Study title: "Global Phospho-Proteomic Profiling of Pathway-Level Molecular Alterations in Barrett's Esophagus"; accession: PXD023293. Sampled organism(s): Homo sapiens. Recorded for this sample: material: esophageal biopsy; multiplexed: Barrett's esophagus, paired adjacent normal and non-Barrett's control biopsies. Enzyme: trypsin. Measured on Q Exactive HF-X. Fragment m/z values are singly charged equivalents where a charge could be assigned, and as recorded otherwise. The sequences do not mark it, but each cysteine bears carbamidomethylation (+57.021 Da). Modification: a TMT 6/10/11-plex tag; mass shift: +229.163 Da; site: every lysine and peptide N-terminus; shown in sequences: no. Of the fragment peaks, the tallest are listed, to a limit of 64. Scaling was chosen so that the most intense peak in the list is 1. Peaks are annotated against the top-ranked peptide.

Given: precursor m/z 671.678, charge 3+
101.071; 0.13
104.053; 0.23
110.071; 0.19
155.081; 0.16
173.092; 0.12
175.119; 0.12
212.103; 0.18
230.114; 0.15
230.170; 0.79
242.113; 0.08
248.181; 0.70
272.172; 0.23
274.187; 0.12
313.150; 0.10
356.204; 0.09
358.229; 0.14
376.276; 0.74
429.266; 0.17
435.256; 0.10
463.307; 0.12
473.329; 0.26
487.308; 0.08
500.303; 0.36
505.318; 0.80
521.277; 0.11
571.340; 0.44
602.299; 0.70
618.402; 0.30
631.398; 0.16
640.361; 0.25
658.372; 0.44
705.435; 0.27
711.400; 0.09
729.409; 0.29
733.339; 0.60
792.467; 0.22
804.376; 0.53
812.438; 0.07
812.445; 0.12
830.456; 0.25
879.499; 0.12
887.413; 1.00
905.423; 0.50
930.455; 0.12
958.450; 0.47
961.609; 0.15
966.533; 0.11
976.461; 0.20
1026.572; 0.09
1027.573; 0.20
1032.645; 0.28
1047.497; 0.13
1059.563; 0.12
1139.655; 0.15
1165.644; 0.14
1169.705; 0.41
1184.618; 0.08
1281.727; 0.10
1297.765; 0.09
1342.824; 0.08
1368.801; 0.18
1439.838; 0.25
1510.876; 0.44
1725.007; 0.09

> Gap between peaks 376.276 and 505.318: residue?
It works out to 129.042, which fits glutamate (E) (residue mass 129.043).

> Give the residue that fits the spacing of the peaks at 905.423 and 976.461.
The residue matching the gap of 71.038 is alanine (A), residue mass 71.037.

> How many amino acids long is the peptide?
Its length is 15 residues.

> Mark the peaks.
y1 376.276
y2 505.318
y3 618.402
y4 705.435
y5 792.467
y6 879.499
y7 966.533
b3 602.299
b4 733.339
b5 804.376
b6 905.423
b7 976.461
b8 1047.497
y2-H2O 487.308
b6-H2O 887.413
b7-H2O 958.450
AT-H2O internal 155.081
AT internal 173.092
AAS-H2O internal 212.103
AAS internal 230.114
immonium M 104.053
whole tag 230.170

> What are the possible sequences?
ENEMATAASSSSLEK
ID confidence: 0.99
Competing matches: none

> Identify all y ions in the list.
y1, y2, y3, y4, y5, y6 and y7.

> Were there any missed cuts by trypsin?
No missed sites.